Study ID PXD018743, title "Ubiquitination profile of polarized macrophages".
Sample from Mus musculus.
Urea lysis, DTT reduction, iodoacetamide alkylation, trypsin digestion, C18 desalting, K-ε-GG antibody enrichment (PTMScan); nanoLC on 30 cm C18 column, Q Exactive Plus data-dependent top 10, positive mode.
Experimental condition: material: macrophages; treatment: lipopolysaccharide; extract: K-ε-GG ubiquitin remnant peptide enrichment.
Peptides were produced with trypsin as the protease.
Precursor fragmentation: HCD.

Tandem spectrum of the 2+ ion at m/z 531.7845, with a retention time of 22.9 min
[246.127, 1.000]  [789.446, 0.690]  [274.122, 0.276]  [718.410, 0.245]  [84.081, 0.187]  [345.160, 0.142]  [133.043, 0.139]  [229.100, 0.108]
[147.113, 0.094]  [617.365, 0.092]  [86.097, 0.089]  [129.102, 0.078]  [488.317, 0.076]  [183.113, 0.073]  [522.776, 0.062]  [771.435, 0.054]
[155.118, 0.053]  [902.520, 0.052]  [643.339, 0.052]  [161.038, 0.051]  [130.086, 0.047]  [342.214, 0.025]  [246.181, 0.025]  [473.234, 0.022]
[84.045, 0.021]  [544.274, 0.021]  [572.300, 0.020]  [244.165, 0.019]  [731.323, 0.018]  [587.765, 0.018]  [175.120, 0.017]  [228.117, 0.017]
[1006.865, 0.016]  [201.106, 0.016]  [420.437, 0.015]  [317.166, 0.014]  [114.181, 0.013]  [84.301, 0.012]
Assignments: 147.113 (y(1)+); 246.181 (y(2)+); 488.317 (y(3)+); 617.365 (y(4)+); 718.410 (y(5)+); 789.446 (y(6)+); 274.122 (b(2)+); 345.160 (b(3)+); 129.102 (y(1)-H2O+); 130.086 (y(1)-NH3+); 771.435 (y(6)-H2O+); 133.043 (a(1)+); 246.127 (a(2)+); 317.166 (a(3)+); 522.776 (precursor-H2O++); 342.214 (internal-K(+114.04)V); 473.234 (internal-TEK(+114.04)); 544.274 (internal-ATEK(+114.04)); 572.300 (internal-TEK(+114.04)V); 84.045 (imm(E-H2O)); 84.081 (imm(K-NH3)); 86.097 (imm(L/I))
Likeliest peptide: C(+57.02)LATEK(+114.04)VK
Estimated probability: 99%
Runners-up: none found
Modified residues: carbamidomethylation on C1 and a diglycine remnant of ubiquitin on K6; Monoisotopic mass: 1061.5539 Da; Precursor error: +0.5 ppm; Bonds covered: 6 of 7; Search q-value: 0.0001; Source protein: Ubiquitin carboxyl-terminal hydrolase 5 (Usp5, P56399); Neutral mass: 1061.554 Da; Order not shown by the fragments: C1-L2